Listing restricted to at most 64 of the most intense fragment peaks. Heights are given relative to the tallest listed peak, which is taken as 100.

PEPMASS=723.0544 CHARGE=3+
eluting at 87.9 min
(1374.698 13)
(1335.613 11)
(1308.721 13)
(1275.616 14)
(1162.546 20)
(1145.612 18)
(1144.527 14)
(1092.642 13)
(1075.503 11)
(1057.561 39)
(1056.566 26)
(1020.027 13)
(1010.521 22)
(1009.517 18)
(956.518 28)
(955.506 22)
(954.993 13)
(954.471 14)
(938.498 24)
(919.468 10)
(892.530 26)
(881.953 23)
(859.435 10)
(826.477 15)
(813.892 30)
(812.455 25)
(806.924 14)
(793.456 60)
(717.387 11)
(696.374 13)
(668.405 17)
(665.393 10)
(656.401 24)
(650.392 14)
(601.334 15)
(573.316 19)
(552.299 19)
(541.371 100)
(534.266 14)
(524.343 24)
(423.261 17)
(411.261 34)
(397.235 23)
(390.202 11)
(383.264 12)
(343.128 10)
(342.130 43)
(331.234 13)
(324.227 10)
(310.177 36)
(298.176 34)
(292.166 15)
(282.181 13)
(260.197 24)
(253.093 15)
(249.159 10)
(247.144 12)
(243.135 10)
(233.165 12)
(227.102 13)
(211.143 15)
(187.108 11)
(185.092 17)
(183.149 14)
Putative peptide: KYLGSFYTDSLVHDPLALK, 0.99
PTMs: none; Molecular formula: C102H155N23O29; Theoretical neutral mass: 2166.1361 Da; Mass error: +2.4 ppm; Share of listed intensity explained: 48%; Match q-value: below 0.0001; Protein's organism: Bos taurus; Neutral mass: 2166.141 Da
Fragment assignments:
y2	260.197
y3	331.234
y5	541.371
y6	656.401
y7	793.456
y7++	397.235
y8	892.530
y10	1092.642
y12	1308.721
y16++	881.953
y17++	938.498
y18++	1020.027
b2	292.166
b6	696.374
b7	859.435
b9	1075.503
b10	1162.546
b11	1275.616
b12	1374.698
b14++	813.892
b17++	954.471
y5-NH3	524.343
b10-H2O	1144.527
precursor-NH3+++	717.387
int(PL-CO)	183.149
int(PL)	211.143
int(HD)	253.093
int(PLA)	282.181

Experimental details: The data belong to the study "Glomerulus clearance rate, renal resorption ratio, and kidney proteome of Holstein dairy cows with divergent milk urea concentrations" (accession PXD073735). The sample was taken from Bos taurus. Sample conditions: strain: German Holstein; material: kidney cortex and medulla; medium: total mixed ration, 15% crude protein. Proteins were subjected to digestion with trypsin. Run on Q Exactive HF.